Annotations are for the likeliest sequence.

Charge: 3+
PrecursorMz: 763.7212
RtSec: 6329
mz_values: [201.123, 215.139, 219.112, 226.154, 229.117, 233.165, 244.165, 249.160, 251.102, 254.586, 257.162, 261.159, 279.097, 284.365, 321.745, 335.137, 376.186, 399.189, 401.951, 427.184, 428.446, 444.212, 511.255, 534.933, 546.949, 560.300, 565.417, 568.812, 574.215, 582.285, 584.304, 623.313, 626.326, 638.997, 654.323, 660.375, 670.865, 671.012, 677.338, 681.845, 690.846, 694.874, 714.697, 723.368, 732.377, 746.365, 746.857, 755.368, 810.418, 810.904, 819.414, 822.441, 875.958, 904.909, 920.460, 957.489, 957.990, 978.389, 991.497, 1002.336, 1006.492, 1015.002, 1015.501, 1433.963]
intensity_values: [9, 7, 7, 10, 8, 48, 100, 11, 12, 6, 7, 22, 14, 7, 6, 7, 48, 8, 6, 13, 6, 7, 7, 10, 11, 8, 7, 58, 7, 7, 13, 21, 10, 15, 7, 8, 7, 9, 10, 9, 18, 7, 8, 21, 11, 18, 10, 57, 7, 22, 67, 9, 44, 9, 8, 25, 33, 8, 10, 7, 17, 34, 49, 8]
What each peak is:
201.123  int(LD-CO)
229.117  int(LD)
233.165  a2+
251.102  int(YS)
261.159  b2+
279.097  int(DY)
376.186  b3+
560.300  y10-NH3++
568.812  y10++
623.313  y5+
626.326  y11++
681.845  y12-H2O++
690.846  y12++
714.697  y18+++
746.365  y13-H2O++
755.368  y13++
810.904  y14-NH3++
819.414  y14++
875.958  y15++
920.460  y8-NH3+
957.489  y16++
957.990  y16++ isotope
991.497  y9-NH3+
1006.492  y17-NH3++
1015.002  y17++
1015.501  y17++ isotope
Suggested sequence: FLDYLKEEDKATGRPYSTR
Certainty: 0.99
Other possibilities: none close
Modifications: none
Molecular formula: C102H157N27O33
Precursor error: -0.8 ppm
Explained intensity: 61%
Protein: Fructose-1,6-bisphosphatase class 1 (fbp, Q8KFG8)
Location: 223-241
Taxon: Chlorobaculum tepidum

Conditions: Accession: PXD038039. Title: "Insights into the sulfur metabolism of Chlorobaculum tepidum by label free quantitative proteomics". Organism of origin: Chlorobaculum tepidum TLS. Experimental condition: material: whole cell lysate; time: 20 hours post incubation. The protease used was trypsin. Precursor fragmentation: HCD.